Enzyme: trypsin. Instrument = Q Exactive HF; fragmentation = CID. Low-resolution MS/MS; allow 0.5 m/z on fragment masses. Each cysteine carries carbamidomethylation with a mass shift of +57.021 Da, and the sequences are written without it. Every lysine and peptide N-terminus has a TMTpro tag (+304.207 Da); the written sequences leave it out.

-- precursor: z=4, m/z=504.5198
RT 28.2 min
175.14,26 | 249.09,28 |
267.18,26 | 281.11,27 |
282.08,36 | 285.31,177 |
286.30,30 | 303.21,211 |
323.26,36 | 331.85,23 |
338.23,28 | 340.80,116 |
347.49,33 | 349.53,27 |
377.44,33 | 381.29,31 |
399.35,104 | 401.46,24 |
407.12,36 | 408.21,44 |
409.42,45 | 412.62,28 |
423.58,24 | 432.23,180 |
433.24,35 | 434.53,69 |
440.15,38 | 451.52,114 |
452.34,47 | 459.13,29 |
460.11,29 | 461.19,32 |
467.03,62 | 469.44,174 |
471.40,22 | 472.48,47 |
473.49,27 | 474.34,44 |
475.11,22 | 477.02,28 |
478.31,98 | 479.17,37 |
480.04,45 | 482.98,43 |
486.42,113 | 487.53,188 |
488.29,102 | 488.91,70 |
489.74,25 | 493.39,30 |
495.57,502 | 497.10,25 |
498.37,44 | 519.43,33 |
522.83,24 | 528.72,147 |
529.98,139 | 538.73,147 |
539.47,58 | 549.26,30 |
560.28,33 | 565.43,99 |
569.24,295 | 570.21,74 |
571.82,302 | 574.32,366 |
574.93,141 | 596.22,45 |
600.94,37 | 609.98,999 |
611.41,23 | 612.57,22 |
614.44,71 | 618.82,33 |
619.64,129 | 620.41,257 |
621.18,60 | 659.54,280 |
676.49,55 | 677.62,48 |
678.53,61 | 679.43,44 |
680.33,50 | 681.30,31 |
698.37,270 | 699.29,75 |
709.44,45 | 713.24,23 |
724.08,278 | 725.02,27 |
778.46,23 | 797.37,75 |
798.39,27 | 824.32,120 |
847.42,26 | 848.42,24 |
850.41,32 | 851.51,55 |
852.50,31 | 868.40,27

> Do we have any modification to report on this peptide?
Nope.

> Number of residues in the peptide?
The peptide has 16 residues.

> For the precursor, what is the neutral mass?
2014.050 Da, calculated as (m/z − 1.00728) × 4.

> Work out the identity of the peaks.
175.14: y1 +R; 303.21: y2 +Q; 432.23: y3 +E; 569.24: y4 +H; 698.37: y5 +E; 868.40: y7 +AV; 495.57: b7 2+; 538.73: b8 2+ +S; 574.32: b9 2+ +A; 609.98: b10 2+ +A; 659.54: b11 2+ +V; 724.08: b12 2+ +E; 528.72: b13 3+ +H; 571.82: b14 3+ +E; 529.98: b8-H2O 2+; 565.43: b9-H2O 2+; 285.31: y4 2+ or y2-H2O; 399.35: y6 2+ or b5-H2O 2+; 570.21: y4 isotope; 699.29: y5 isotope

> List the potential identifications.
1) RPASVSSSAAVEHEQR - confident, 99%

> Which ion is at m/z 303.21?
Ion y2 is the peak at m/z 303.21: the last 2 residues (QR), charge 1+.

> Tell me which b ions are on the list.
b7, b8, b9, b10, b11, b12, b13 and b14.